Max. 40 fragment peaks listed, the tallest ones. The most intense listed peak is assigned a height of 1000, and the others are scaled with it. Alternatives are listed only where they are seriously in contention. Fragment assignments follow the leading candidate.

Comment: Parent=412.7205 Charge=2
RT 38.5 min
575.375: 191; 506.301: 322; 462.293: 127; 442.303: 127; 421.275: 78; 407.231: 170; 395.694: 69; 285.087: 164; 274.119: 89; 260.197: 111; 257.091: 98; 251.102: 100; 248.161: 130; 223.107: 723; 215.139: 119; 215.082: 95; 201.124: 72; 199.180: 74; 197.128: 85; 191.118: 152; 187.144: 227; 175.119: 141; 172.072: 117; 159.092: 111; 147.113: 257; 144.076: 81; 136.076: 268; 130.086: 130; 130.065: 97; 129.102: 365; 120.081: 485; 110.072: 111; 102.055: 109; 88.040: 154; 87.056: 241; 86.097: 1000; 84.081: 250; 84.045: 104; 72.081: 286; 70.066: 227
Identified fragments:
mz,ion
147.11,y1+
260.20,y2+
407.23,y3+
506.30,y4+
172.07,b2+
129.10,y1-H2O+
130.09,y1-NH3+
442.30,y4-CH4SO+
87.06,a1+
144.08,a2+
72.08,imm V
84.08,imm K-NH3
86.10,imm L/I
120.08,imm F
Top candidate: NGFVM[+15.9949]LK [secure, 99%]
Modified residues: oxidation on M5
Molecular formula: C37H61N9O10S
Calculated monoisotopic mass: 823.4262 Da
Intensity explained: 50%
Cleavages seen: 5 of 6
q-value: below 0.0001
Protein's organism: Nasonia vitripennis
Neutral mass: 823.426 Da
Residues whose order the peaks leave open: N1-G2

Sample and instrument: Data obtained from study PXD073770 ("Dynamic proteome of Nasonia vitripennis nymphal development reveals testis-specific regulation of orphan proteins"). The analysed material came from Nasonia vitripennis. The digestion used trypsin. Recorded on Q Exactive HF.